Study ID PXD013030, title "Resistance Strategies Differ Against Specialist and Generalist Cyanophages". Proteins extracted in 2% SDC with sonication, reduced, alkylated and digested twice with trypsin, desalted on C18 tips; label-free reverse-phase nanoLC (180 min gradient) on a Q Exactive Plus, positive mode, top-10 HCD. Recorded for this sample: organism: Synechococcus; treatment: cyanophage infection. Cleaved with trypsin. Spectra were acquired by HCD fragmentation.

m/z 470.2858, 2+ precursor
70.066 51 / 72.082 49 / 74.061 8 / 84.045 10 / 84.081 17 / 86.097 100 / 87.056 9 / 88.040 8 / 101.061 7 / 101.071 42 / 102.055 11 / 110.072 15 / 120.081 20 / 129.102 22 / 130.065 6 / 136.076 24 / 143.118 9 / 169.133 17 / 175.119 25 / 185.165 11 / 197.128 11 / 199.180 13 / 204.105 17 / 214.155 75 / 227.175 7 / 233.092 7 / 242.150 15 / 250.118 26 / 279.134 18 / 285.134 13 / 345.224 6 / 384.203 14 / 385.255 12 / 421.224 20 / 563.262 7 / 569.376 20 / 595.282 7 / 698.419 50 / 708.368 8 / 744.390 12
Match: [+57.0215]-ALEALPLR (0.50) or something else (0.50)
Peak labels:
70.066 imm(P)
84.045 imm(E-H2O)
86.097 imm(L/I)
101.071 a1+
102.055 imm(E)
175.119 y1+
214.155 a2+
242.150 b2+
385.255 y3+
569.376 y5+
698.419 y6+